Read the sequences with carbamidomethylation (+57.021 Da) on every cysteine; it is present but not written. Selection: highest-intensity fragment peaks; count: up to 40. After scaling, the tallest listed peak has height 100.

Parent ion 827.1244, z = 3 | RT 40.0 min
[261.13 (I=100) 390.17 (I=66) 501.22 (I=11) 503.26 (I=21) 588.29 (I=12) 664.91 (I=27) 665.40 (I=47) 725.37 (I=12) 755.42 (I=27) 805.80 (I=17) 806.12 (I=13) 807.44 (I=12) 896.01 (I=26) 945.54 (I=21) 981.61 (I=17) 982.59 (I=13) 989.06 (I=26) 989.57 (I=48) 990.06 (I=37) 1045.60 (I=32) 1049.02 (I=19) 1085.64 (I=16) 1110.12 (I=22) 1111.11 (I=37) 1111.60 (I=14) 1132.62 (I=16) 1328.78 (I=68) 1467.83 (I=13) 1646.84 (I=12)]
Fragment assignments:
| m/z | ion |
|---|---|
| 261.13 | b2+ |
| 390.17 | b3+ |
| 503.26 | b4+ |
| 664.91 | y12++ |
| 755.42 | y7+ |
| 896.01 | y16++ |
| 945.54 | y17++ |
| 981.61 | y9+ |
| 989.06 | y18++ |
| 1045.60 | y19++ |
| 1110.12 | y20++ |
| 1328.78 | y12+ |
Peptide call: M[Oxidation]LELSVYEGIPHLLLPVVTDPK (highly likely, 90%)
Mods: oxidation on M1
Formula: C115H187N25O33S
Error: +2.8 ppm
Share of listed intensity explained: 56%
Bonds covered: 8 of 21
Measured neutral mass: 2478.351 Da
Order not fixed by the main ion series: M1-L2, Y7-I10, P11-L13, P16-K22

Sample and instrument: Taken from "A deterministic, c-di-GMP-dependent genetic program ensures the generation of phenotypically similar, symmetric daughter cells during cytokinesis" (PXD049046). Species sampled: Myxococcus xanthus. Conditions of this sample: material: cells; treatment: biotin 100 µM and cephalexin 35 µg/ml; time: 4 h; medium: 1% CTT liquid medium; extract: streptavidin enrichment of biotinylated proteins, on-bead tryptic digest. The protease here was trypsin. Instrument = Orbitrap Exploris 480; fragmentation = HCD.